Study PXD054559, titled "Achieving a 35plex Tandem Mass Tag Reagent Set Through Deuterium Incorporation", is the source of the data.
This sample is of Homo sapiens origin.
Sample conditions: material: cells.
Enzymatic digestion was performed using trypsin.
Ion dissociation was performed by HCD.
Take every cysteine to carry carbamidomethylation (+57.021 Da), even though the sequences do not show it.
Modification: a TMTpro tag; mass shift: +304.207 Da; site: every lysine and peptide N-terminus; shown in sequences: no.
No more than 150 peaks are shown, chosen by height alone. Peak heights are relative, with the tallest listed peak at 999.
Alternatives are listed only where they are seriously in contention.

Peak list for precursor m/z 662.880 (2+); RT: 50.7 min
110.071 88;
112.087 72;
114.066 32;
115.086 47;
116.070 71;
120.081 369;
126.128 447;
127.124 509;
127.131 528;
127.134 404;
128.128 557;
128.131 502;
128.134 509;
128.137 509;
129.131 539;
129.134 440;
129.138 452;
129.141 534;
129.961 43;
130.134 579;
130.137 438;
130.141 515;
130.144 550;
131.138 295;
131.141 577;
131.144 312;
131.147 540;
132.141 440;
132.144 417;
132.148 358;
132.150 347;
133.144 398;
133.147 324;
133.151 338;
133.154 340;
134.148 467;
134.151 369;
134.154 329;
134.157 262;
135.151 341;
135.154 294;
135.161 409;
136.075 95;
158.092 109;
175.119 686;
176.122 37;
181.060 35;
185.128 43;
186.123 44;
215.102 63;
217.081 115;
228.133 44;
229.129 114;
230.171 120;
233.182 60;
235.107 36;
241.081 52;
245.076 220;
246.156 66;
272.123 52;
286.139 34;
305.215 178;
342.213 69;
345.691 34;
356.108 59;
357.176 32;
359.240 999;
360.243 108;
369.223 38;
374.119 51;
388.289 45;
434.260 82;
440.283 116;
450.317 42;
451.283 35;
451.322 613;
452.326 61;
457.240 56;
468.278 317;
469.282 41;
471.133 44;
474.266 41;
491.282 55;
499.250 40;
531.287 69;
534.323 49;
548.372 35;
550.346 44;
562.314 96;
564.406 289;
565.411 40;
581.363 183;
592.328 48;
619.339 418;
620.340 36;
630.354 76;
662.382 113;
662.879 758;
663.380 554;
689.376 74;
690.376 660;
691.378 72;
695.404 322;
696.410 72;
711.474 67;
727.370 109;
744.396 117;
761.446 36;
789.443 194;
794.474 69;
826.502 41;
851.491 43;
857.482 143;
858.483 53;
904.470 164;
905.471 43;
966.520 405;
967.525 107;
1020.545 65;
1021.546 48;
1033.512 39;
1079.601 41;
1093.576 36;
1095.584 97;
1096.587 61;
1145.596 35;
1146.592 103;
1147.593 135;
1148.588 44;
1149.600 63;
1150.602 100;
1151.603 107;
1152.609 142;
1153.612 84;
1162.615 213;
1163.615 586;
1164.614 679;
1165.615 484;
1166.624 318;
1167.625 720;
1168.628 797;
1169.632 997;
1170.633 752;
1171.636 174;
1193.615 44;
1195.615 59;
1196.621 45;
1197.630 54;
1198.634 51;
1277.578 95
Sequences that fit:
  YINVGDLAR (prob. 0.99)
Molecular formula: C53[13C]7H98N14[15N]2O17
Calculated monoisotopic mass: 1323.7471 Da
Explained intensity: 63%
Backbone bonds with an ion: 8 of 8
Source protein: Adenylate kinase isoenzyme 6 (AK6, Q9Y3D8)
Fragment assignments:
ion	m/z
y1	175.119
y2	246.156
y3	359.240
y4	474.266
y5	531.287
y6	630.354
y7	744.396
y8	857.482
b1	468.278
b2	581.363
b3	695.404
b4	794.474
b5	851.491
b6	966.520
b7	1079.601
y1-NH3	158.092
y2-NH3	229.129
y3-NH3	342.213
y4-NH3	457.240
y7-NH3	727.370
a1	440.283
precursor++	662.879
internal-VGD	272.123
internal-GDL	286.139
internal-GDLA	357.176
imm R-NH3	112.087
imm Y	136.075
tag ion	305.215
reporter	126.128
reporter	127.124
reporter	127.131
reporter	127.134
reporter	128.128
reporter	128.131
reporter	128.134
reporter	128.137
reporter	129.131
reporter	129.134
reporter	129.138
reporter	129.141
reporter	130.134
reporter	130.137
reporter	130.141
reporter	130.144
reporter	131.138
reporter	131.141
reporter	131.144
reporter	131.147
reporter	132.141
reporter	132.144
reporter	132.148
reporter	132.150
reporter	133.144
reporter	133.147
reporter	133.151
reporter	133.154
reporter	134.148
reporter	134.151
reporter	134.154
reporter	134.157
reporter	135.151
reporter	135.154
reporter	135.161
y1 isotope	176.122
y3 isotope	360.243
b1 isotope	469.282
precursor++ isotope	663.380
b3 isotope	696.410
y8 isotope	858.483
b6 isotope	967.525
Probably co-isolated: EGAGAVDEEDFIK (3+, m/z 663.35): y1 451.322, b3 562.314, y2 564.406, b4 619.339, b5 690.376, y3 711.474, b6 789.443, y4 826.502, b7 904.470, b8 1033.512, b10 1277.578